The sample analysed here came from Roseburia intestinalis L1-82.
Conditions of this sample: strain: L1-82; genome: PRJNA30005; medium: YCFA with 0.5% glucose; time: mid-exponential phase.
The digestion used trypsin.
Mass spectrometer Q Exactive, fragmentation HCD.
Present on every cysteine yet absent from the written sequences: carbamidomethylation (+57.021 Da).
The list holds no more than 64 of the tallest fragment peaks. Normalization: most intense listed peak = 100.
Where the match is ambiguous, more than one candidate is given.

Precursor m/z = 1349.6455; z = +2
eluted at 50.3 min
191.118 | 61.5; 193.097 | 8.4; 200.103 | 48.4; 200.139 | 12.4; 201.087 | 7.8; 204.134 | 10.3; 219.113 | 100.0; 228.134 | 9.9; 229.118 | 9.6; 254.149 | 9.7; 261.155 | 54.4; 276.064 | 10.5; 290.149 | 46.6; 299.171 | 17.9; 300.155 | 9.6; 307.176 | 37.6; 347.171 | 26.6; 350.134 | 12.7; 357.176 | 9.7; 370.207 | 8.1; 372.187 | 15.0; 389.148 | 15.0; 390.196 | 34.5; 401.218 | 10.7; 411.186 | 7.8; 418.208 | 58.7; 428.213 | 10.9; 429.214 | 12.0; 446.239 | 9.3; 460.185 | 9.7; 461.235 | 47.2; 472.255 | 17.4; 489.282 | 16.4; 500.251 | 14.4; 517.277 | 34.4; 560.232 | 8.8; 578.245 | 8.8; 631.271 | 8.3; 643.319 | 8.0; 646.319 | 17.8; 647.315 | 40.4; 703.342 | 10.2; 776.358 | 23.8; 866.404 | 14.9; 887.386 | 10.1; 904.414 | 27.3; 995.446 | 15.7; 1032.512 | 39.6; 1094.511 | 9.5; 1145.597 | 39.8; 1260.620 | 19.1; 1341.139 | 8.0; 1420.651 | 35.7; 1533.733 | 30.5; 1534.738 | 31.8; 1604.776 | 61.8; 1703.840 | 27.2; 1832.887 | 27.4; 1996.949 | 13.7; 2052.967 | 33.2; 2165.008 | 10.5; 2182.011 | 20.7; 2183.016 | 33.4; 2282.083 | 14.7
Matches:
1) AFAQVEGYEVALCDIKQEWAEGGK, probability 0.99
Calculated monoisotopic mass: 2697.2745 Da; Precursor error: +0.7 ppm; Explained intensity: 88%; Backbone bonds with an ion: 21 of 23; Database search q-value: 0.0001; Observed mass: 2697.276 Da; Order taken from the database: A1-F2, G23-K24
Fragment matches: y2 = 204.134 | y3 = 261.155 | y4 = 390.196 | y5 = 461.235 | y6 = 647.315 | y7 = 776.358 | y8 = 904.414 | y9 = 1032.512 | y10 = 1145.597 | y11 = 1260.620 | y12 = 1420.651 | y13 = 1533.733 | y14 = 1604.776 | y15 = 1703.840 | y16 = 1832.887 | y18 = 2052.967 | y19 = 2182.011 | b2 = 219.113 | b3 = 290.149 | b4 = 418.208 | b5 = 517.277 | b6 = 646.319 | b7 = 703.342 | b8 = 866.404 | b9 = 995.446 | b10 = 1094.511 | y4-H2O = 372.187 | y8-NH3 = 887.386 | b5-NH3 = 500.251 | a2 = 191.118 | a5 = 489.282 | parent-NH3^2 = 1341.139 | internal-AQ = 200.103 | internal-QV-CO = 200.139 | internal-AE = 201.087 | internal-QV = 228.134 | internal-VE = 229.118 | internal-CD = 276.064 | internal-AQV = 299.171 | internal-EVA = 300.155 | internal-FAQ = 347.171 | internal-EGY = 350.134 | internal-QVE = 357.176 | internal-LCD = 389.148 | internal-AQVE = 428.213 | internal-FAQV = 446.239 | internal-ALCD = 460.185 | y13 13C = 1534.738 | y19 13C = 2183.016